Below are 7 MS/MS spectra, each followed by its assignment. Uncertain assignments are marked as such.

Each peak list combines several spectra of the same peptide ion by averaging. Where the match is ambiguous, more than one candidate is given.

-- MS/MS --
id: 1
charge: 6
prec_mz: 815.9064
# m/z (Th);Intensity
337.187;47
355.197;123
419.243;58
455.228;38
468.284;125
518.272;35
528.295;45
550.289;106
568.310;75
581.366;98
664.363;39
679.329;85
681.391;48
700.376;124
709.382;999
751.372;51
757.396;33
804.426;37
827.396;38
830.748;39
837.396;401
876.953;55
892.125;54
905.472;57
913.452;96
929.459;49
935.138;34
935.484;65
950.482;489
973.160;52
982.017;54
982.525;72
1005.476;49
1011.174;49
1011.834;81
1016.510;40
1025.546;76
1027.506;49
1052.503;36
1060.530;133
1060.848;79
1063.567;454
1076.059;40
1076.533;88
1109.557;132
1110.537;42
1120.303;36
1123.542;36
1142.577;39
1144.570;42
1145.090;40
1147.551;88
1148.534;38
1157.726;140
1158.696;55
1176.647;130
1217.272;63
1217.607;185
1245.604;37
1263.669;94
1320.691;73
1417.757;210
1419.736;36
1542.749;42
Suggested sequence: N[Deamidated]VAQEYLN[Deamidated]GHIPGAVFFDIEALSDHTSPLPHMLPRPETFAVAMR, 60%; or another sequence or form, 40%
Interpreted peaks: y15^2 (876.953) | y17^2 +PL (982.017) | y18^2 +S (1025.546) | y19^2 +T (1076.059) | y22^2 +SDH (1245.604) | y22^3 (830.748) | y24^3 +AL (892.125) | y25^3 +E (935.138) | y27^3 +DI (1011.174) | y33^3 (1217.272) | b21^2 (1144.570) | y13-17^2 (751.372) | y18-18^2 (1016.510) | y25^3+i (935.484) | y17^2+i (982.525) | b21^2+i (1145.090) | y33^3+i (1217.607)

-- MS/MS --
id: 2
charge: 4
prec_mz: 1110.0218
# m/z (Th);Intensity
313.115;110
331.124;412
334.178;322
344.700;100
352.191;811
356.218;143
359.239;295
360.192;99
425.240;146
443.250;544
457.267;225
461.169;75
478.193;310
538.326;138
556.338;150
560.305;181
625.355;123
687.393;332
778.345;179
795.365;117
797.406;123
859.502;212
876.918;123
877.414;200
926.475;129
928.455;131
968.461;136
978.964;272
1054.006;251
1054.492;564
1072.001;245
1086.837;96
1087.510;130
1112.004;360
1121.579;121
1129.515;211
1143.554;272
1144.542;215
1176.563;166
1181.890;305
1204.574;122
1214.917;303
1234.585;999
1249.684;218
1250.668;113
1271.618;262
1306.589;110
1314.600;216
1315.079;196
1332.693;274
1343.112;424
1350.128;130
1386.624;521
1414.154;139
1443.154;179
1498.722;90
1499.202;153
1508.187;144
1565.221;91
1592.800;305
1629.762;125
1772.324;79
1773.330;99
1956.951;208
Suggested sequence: NTDFFGLVDGLNFAVQYQGKN[Deamidated]GN[Deamidated]PSGEGFTSGVTNN[Deamidated]GRDALR, 60%; or NTDFFGLVDGLNFAVQYQGKN[Deamidated]GNPSGEGFTSGVTN[Deamidated]N[Deamidated]GRDALR, 25%; or NTDFFGLVDGLNFAVQYQGKN[Deamidated]GN[Deamidated]PSGEGFTSGVTN[Deamidated]NGRDALR, 5%
Positional isomers that this scan does not fully resolve.
Interpreted peaks under the best match: y3 +ALR (359.239) | y6 +GRD (687.393) | y19^2 (968.461) | y21^2 +GN[Deamidated] (1054.492) | y22^2 +N[Deamidated] (1112.004) | y24^2 +GK (1204.574) | y26^2 +YQ (1350.128) | y27^2 +Q (1414.154) | y29^2 +AV (1499.202) | y31^2 +NF (1629.762) | y31^3 (1086.837) | y33^3 +GL (1143.554) | y34^2 +D (1772.324) | y34^3 (1181.890) | y35^3 +V (1214.917) | y37^3 +GL (1271.618) | b3 +NTD (331.124) | b4 +F (478.193) | b7 +FGL (795.365) | b3-18 (313.115) | b4-17 (461.169) | b7-17 (778.345) | b8-17 (877.414) | b15-18 (1592.800)

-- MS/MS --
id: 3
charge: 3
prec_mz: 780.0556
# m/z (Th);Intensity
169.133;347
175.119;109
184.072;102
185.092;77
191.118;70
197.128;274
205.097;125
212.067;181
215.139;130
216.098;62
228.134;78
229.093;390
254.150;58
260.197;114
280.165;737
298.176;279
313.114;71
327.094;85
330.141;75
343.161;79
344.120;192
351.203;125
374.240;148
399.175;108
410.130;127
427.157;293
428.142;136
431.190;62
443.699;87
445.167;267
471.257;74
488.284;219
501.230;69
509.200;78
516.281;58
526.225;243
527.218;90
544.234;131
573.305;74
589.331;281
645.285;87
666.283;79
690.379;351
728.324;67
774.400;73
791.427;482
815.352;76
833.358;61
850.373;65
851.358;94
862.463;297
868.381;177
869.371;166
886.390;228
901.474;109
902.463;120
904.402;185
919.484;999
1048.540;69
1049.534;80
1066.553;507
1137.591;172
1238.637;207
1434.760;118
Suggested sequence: NNDTVTTSAPVTAFGATTTNNIK, 99%
Stretches of unproven order: T7-S8, P10-V11, I22-K23
Interpreted peaks: y2 +IK (260.197) | y3 +N (374.240) | y4 +N (488.284) | y5 +T (589.331) | y6 +T (690.379) | y7 +T (791.427) | y8 +A (862.463) | y9 +G (919.484) | y10 +F (1066.553) | y11 +A (1137.591) | y12 +T (1238.637) | y14 +PV (1434.760) | b2 +NN (229.093) | b3 +D (344.120) | b4 +T (445.167) | b5 +V (544.234) | b6 +T (645.285) | b8 +TS (833.358) | b9 +A (904.402) | y4-17 (471.257) | y9-18 (901.474) | y9-17 (902.463) | y10-18 (1048.540) | y10-17 (1049.534) | b2-17 (212.067) | b3-17 (327.094) | b4-18 (427.157) | b4-17 (428.142) | b5-18 (526.225) | b7-18 (728.324) | b8-18 (815.352) | b9-18 (886.390) | internal PV-28 (169.133) | internal PV (197.128) | internal FG (205.097) | internal TN (216.098) | internal NI (228.134) | internal PVT-18 (280.165) | internal PVT (298.176) | internal TNN (330.141) | internal TTNN (431.190) | internal PVTAF (516.281) | internal PVTAFG (573.305)

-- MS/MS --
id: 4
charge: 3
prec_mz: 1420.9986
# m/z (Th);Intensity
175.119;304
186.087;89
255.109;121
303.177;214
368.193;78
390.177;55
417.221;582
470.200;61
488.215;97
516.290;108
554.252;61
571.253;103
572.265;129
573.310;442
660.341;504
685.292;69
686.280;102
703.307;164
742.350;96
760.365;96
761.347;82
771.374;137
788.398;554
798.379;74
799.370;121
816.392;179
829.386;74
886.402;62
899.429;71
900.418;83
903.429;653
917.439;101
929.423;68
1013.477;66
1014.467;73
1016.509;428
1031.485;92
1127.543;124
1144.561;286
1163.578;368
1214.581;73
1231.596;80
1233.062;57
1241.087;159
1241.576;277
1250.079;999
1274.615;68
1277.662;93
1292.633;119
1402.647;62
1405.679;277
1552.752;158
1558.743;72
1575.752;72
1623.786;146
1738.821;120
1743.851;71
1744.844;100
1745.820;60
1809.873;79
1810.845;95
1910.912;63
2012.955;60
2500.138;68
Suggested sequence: NASLGEMITN[Deamidated]LSGMGVSVPN[Deamidated]GFATTADAFNQFLDQSGVNQR, 99%
Stretches of unproven order: N1-A2, S3-E6, N10-V18, P19-T24, T25-A26, N30-Q31
Interpreted peaks: y1 +R (175.119) | y2 +Q (303.177) | y3 +N (417.221) | y4 +V (516.290) | y5 +G (573.310) | y6 +S (660.341) | y7 +Q (788.398) | y8 +D (903.429) | y9 +L (1016.509) | y10 +F (1163.578) | y12 +NQ (1405.679) | y13 +F (1552.752) | y14 +A (1623.786) | y15 +D (1738.821) | y17 +TA (1910.912) | y23^2 (1250.079) | b2 +NA (186.087) | b6 (572.265) | b7 +M (703.307) | b8 +I (816.392) | b9 +T (917.439) | y7-17 (771.374) | y8-17 (886.402) | y11-17 (1274.615) | y23-18^2 (1241.087) | y23-17^2 (1241.576) | b3-18 (255.109) | b4-18 (368.193) | b6-18 (554.252) | b7-18 (685.292) | b7-17 (686.280) | b8-18 (798.379) | b8-17 (799.370) | b9-18 (899.429) | b9-17 (900.418) | b11-18 (1127.543) | b12-18 (1214.581) | b14-18 (1402.647) | b18-17 (1745.820) | internal FNQ (390.177) | internal PN[Deamidated]GFA (488.215)

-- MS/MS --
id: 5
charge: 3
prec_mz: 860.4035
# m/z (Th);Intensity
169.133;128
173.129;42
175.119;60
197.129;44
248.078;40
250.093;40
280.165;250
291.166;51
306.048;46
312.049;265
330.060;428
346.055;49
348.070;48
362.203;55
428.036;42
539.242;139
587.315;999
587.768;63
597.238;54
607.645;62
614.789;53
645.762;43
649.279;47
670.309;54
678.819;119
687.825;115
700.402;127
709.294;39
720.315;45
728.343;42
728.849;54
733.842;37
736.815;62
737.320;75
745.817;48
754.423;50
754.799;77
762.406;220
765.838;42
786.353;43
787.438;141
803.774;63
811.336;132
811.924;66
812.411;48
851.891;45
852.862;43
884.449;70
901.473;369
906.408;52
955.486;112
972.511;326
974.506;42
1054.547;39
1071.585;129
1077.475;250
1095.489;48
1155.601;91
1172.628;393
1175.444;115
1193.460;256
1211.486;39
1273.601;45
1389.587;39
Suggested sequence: MS[Phospho]QTVHFQGN[Deamidated]PVTVANSIPQAGSK, 50%; or MSQT[Phospho]VHFQGN[Deamidated]PVTVANSIPQAGSK, 40%
Positional isomers that this scan does not fully resolve.
Interpreted peaks under the best match: y3 +GSK (291.166) | y4 +A (362.203) | y6 +PQ (587.315) | y7 +I (700.402) | y8 +S (787.438) | y9 +N (901.473) | y10 +A (972.511) | y11 +V (1071.585) | y12 +T (1172.628) | y9-17 (884.449) | y10-17 (955.486) | y11-17 (1054.547) | y12-17 (1155.601) | b13-18^2 (745.817) | internal PV-28 (169.133) | internal PV (197.129)

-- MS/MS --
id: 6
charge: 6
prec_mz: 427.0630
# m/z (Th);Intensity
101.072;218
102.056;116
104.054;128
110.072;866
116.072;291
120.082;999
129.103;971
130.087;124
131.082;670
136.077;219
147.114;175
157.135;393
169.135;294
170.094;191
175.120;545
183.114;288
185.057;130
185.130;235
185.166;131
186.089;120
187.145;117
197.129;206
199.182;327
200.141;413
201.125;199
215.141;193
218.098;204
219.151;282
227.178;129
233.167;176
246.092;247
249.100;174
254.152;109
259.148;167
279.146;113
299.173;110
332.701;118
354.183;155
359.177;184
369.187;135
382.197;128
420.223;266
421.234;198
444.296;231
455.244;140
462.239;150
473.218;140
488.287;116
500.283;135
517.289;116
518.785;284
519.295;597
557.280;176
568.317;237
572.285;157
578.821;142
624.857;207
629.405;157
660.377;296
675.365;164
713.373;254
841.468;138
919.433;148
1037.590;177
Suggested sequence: NMINVALNNGTLQHPVKGVHTGSR, 90%
Stretches of unproven order: N1-M2, A6-H14, P15-V16, G18-V19, T21-S23
Interpreted peaks: y1 +R (175.120) | y4 +TGS (420.223) | y5 +H (557.280) | y5^2 (279.146) | y7 +GV (713.373) | y8 +K (841.468) | y8^2 (421.234) | y10 +PV (1037.590) | y10^2 (519.295) | b2 +NM (246.092) | b3 +I (359.177) | b4 +N (473.218) | b5 +V (572.285) | y11-18^2 (578.821) | a2 (218.098) | internal ALN (299.173) | Q immonium (101.072) | M immonium (104.054) | H immonium (110.072)

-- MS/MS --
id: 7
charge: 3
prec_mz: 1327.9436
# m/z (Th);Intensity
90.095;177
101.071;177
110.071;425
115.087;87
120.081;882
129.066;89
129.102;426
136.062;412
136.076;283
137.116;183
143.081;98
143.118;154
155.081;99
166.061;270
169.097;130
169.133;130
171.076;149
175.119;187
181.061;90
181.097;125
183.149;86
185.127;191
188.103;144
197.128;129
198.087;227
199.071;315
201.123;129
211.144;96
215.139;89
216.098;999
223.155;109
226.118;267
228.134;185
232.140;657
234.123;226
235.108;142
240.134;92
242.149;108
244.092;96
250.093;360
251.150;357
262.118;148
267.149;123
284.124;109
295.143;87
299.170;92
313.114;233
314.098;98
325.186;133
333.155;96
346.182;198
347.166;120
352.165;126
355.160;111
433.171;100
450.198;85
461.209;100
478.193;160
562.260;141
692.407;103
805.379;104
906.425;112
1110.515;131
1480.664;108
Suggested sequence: NTDFFGLVDGLN[Deamidated]FAVQYQGKN[Deamidated]GNPSGEGFTSGVTNN[Deamidated]GR, 40%; or NTDFFGLVDGLNFAVQYQGKN[Deamidated]GN[Deamidated]PSGEGFTSGVTNN[Deamidated]GR, 35%; or NTDFFGLVDGLN[Deamidated]FAVQYQGKNGN[Deamidated]PSGEGFTSGVTNN[Deamidated]GR, 5%; or another sequence or form, 20%
Positional isomers that this scan does not fully resolve.
Interpreted peaks under the best match: y1 +R (175.119) | y2 +G (232.140) | y3 +N[Deamidated] (347.166) | y4 +N (461.209) | y5 +T (562.260) | y8 +SGV (805.379) | y9 +T (906.425) | y11 +GF (1110.515) | y15 (1480.664) | b2 +NT (216.098) | b4 +DF (478.193) | b2-18 (198.087) | b2-17 (199.071) | b3-18 (313.114) | b3-17 (314.098) | a2 (188.103) | a4 (450.198) | internal VT (201.123) | internal VQ (228.134) | internal GEG (244.092) | internal FF-28 (267.149) | internal FF (295.143) | internal AVQ (299.170) | internal FFG (352.165) | Q immonium (101.071) | F immonium (120.081) | Y immonium (136.076)

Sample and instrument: Species of origin: Escherichia coli. The technique used to fragment the peptides was HCD.